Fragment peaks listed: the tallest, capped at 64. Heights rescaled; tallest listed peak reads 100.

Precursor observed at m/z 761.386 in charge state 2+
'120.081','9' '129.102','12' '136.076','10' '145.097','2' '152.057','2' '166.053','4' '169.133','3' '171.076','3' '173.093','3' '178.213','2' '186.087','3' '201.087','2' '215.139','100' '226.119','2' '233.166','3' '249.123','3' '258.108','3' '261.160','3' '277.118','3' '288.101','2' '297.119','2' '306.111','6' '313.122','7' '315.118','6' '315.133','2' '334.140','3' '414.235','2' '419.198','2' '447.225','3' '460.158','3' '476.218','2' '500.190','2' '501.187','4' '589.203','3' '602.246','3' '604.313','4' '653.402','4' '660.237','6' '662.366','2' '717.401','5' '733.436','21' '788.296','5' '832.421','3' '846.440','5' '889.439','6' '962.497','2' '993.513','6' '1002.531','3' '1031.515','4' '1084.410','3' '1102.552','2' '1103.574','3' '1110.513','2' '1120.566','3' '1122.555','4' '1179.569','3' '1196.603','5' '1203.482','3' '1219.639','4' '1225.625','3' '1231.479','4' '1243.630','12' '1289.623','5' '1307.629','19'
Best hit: GTM(+15.99)LGKIEFEGQPV
Certainty: very strong
Other candidates: none
PTMs: oxidation on M3; Order taken from the database: G1-M3, P13-V14
Assignments: y(2) at 215.139; y(10) at 1103.574; b(3) at 306.111; b(4) at 419.198; b(5) at 476.218; b(6) at 604.313; b(7) at 717.401; b(8) at 846.440; b(9) at 993.513; b(10) at 1122.555; b(11) at 1179.569; b(12) at 1307.629; b(3)-H2O at 288.101; b(7)-CH4SO at 653.402; b(12)-CH4SO at 1243.630; b(12)-H2O at 1289.623; internal GQ at 186.087; internal QP at 226.119; internal EF-CO at 249.123; internal EF at 277.118; internal EGQ-H2O at 297.119; internal EGQ at 315.133; internal FEG at 334.140; imm(F) at 120.081

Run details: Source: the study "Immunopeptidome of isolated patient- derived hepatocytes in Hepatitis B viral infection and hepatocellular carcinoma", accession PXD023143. Species sampled: Homo sapiens. The sample: extract: HLA-I bound peptides (immunoprecipitation). The experiment did not involve protease digestion of the sample. Fragmentation was carried out by HCD, with Orbitrap Fusion Lumos as the instrument.